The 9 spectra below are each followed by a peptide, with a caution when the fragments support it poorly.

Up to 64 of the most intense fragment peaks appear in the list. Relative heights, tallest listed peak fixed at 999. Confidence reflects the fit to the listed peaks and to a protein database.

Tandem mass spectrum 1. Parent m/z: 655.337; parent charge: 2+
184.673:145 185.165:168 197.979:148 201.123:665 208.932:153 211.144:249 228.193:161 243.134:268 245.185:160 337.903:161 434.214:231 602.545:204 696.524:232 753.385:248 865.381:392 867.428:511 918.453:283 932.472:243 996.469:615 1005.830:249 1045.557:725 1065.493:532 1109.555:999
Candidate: TVIENPLEM[Oxidation]LL + a sodium ion in place of a proton (+21.982 Da) (site open) 0.90
Annotation: 201.123 b2; 211.144 int PL; 243.134 int IE; 245.185 y2; 753.385 y6; 867.428 y7; 918.453 b8; 932.472 y8-CH4SO; 996.469 y8; 1045.557 y9-CH4SO; 1065.493 b9; 1109.555 y9

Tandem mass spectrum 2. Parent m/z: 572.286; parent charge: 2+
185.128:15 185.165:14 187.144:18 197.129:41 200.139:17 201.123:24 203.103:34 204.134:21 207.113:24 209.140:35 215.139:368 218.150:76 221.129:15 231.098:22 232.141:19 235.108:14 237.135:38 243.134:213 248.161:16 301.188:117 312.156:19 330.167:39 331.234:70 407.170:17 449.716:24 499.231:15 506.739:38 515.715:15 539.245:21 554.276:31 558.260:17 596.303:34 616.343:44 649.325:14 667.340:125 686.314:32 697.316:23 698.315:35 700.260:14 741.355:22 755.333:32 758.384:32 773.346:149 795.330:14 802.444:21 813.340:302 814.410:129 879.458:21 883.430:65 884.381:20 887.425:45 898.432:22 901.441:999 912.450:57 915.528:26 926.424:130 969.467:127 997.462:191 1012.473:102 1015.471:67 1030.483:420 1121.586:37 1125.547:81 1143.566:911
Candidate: LESFAQDLAK, carrying a sodium ion in place of a proton (+21.982 Da) at an undetermined site 0.90
Annotation: 185.128 int LA; 200.139 y2-H2O; 201.123 y2-NH3; 207.113 int SF-CO; 215.139 a2; 218.150 y2; 235.108 int SF; 243.134 b2; 312.156 b3-H2O; 330.167 b3; 331.234 y3; 506.739 y9-H2O^2; 596.303 y5; 649.325 y6-H2O; 667.340 y6; 795.330 b7-H2O; 813.340 b7; 814.410 y7; 883.430 y8-H2O; 898.432 a8; 901.441 y8; 926.424 b8; 969.467 a9; 997.462 b9; 1012.473 y9-H2O; 1030.483 y9; 1143.566 prec

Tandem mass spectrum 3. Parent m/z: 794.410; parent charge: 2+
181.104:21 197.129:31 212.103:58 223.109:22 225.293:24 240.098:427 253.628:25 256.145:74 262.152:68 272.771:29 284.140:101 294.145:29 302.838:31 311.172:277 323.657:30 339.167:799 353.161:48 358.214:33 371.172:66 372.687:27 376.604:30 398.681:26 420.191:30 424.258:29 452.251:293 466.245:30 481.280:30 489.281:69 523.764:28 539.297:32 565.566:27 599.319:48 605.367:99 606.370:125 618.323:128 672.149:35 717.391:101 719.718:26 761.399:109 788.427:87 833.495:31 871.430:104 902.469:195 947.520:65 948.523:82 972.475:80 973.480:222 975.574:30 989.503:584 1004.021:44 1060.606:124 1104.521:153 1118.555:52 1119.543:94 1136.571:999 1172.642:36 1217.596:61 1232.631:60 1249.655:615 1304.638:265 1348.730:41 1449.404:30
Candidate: [Formyl]-NPVLFSNAVENLSR 0.90
Mods: formylation on the N-terminus
Theoretical neutral mass: 1586.8053 Da
Residues whose order the peaks leave open: N1-P2, N11-L12, S13-R14
Annotation: 197.129 int PV; 212.103 a2; 240.098 b2; 262.152 y2; 311.172 a3; 339.167 b3; 420.191 int FSNA; 424.258 a4; 452.251 b4; 489.281 y4; 599.319 b5; 618.323 y5; 717.391 y6; 788.427 y7; 871.430 b8; 902.469 y8; 972.475 y9-NH3; 989.503 y9; 1118.555 y10-H2O; 1119.543 y10-NH3; 1136.571 y10; 1232.631 y11-NH3; 1249.655 y11; 1348.730 y12

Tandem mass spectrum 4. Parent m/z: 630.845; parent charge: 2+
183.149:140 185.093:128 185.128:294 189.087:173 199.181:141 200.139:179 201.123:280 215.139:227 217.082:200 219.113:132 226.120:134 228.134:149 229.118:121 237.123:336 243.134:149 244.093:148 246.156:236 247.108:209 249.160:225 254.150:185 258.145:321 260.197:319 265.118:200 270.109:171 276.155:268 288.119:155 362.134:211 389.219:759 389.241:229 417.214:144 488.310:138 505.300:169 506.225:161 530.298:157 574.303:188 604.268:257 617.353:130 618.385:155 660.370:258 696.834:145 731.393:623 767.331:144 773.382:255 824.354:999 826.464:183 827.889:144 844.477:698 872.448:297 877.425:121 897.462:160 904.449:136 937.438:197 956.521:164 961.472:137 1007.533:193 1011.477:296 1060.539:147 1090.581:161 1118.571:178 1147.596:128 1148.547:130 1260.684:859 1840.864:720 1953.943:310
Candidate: GIT[Dehydrated]YLNEVLEK 0.90
Mods: dehydration on T3
Theoretical neutral mass: 1259.6762 Da
Residues whose order the peaks leave open: G1-I2, E10-K11
Annotation: 254.150 b3; 258.145 y2-H2O; 276.155 y2; 389.219 a4; 389.241 y3; 417.214 b4; 488.310 y4; 530.298 b5; 617.353 y5; 731.393 y6; 773.382 b7; 826.464 y7-H2O; 844.477 y7; 872.448 b8; 1007.533 y8; 1090.581 y9; 1260.684 prec

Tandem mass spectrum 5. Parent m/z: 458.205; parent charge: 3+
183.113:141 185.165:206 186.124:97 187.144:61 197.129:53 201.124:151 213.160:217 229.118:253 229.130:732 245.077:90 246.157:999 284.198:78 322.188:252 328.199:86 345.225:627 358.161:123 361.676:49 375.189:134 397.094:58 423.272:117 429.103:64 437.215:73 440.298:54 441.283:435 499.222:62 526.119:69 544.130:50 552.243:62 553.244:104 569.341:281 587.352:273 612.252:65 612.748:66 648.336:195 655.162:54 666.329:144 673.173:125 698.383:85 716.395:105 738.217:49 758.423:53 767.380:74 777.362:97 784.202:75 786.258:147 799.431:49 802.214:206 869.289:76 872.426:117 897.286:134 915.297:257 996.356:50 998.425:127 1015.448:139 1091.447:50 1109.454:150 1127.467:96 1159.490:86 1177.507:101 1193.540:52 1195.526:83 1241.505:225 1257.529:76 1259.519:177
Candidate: LDEQM[Oxidation]EELVAR with an aluminium ion in place of three protons (+23.958 Da); the site is not settled 0.90
Annotation: 185.165 int LV-CO; 201.124 a2; 213.160 int LV; 229.118 b2; 229.130 y2-NH3; 245.077 int DE; 246.157 y2; 284.198 int LVA; 328.199 y3-NH3; 345.225 y3; 358.161 b3; 361.676 y6-H2O^2; 429.103 int QM[Oxidation]E[Cation:Al]; 440.298 y4-H2O; 441.283 y4-NH3; 499.222 y8-H2O^2; 569.341 y5-H2O; 587.352 y5; 786.258 b6; 897.286 b7-H2O; 915.297 b7; 998.425 y8-NH3; 1015.448 y8; 1195.526 y10-CH4SO; 1241.505 y10-H2O; 1259.519 y10

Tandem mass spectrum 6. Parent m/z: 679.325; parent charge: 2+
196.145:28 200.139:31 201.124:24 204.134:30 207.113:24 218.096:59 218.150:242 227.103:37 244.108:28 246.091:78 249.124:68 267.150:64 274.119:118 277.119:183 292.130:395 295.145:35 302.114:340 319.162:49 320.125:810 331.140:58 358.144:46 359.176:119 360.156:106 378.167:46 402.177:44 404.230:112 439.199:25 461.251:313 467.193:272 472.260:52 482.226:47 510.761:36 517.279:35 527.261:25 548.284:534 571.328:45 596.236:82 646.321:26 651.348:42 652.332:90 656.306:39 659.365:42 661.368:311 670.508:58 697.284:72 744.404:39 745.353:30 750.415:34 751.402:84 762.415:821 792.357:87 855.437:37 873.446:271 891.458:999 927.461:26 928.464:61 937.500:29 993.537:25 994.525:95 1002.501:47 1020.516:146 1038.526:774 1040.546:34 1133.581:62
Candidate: [Formyl]-GSFFETLSGWAK 0.90
Mods: formylation on the N-terminus
Theoretical neutral mass: 1356.6350 Da
Residues whose order the peaks leave open: G1-F3, A11-K12
Annotation: 200.139 y2-H2O; 201.124 y2-NH3; 218.150 y2; 244.108 int GW; 249.124 int FE-CO; 267.150 int FF-CO; 277.119 int FE; 292.130 a3; 295.145 int FF; 302.114 b3-H2O; 320.125 b3; 331.140 int SGW; 360.156 int FET-H2O; 378.167 int FET; 402.177 int SGWA; 404.230 y3; 439.199 a4; 461.251 y4; 467.193 b4; 510.761 y9-H2O^2; 548.284 y5; 596.236 b5; 661.368 y6; 697.284 b6; 744.404 y7-H2O; 762.415 y7; 792.357 b7-H2O; 873.446 y8-H2O; 891.458 y8; 1020.516 y9-H2O; 1038.526 y9

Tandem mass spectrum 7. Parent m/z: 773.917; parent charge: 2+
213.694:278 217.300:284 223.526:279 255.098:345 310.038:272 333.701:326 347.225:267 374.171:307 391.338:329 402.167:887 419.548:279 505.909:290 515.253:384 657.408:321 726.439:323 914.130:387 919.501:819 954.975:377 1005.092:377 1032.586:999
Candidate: [Formyl]-EPFLLFDANAILR 0.40 or something else 0.60
Annotation: 255.098 b2; 374.171 a3; 402.167 b3; 515.253 b4; 657.408 y6; 919.501 y8; 1032.586 y9

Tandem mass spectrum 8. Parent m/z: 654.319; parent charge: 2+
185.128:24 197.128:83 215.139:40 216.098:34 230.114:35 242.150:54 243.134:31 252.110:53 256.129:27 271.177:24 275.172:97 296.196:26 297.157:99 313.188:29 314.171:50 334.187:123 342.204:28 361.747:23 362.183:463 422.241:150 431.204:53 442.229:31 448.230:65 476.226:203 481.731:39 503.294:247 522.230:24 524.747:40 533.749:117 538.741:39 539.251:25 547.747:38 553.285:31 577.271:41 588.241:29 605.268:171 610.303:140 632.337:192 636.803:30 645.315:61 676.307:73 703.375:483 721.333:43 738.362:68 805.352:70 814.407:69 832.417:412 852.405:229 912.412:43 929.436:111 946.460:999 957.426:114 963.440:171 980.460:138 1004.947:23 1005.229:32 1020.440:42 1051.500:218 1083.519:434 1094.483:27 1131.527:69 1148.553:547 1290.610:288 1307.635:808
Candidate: [Glu->pyro-Glu]-EIHNEAESQLR 0.65 or something else 0.35
Annotation: 197.128 a2; 216.098 int SQ; 242.150 int QL; 252.110 int HN; 271.177 y2-NH3; 334.187 a3; 362.183 b3; 448.230 a4; 476.226 b4; 503.294 y4; 533.749 y9-NH3^2; 577.271 a5; 588.241 b5-NH3; 605.268 b5; 632.337 y5; 645.315 prec-H2O^2; 676.307 b6; 703.375 y6; 805.352 b7; 814.407 y7-H2O; 832.417 y7; 929.436 y8-NH3; 946.460 y8; 1020.440 b9; 1083.519 y9; 1307.635 prec

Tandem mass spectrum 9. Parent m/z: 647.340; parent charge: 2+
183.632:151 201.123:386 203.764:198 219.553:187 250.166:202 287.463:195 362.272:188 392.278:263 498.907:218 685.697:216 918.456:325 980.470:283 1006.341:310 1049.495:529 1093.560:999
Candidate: TVIENPLEMLL, carrying a sodium ion in place of a proton (+21.982 Da) at an undetermined site 0.40 or something else 0.60
Annotation: 201.123 b2; 918.456 b8; 980.470 y8; 1049.495 b9; 1093.560 y9

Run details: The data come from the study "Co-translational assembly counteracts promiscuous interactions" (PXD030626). The sample was taken from Saccharomyces cerevisiae. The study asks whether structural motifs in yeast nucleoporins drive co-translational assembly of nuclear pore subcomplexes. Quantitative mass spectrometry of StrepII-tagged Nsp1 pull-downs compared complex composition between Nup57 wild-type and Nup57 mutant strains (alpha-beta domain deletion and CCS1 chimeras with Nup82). For digestion, trypsin was used. Measured on Orbitrap Fusion Lumos. Multiply charged fragments may be listed at their singly charged m/z, since the data were charge-deconvoluted.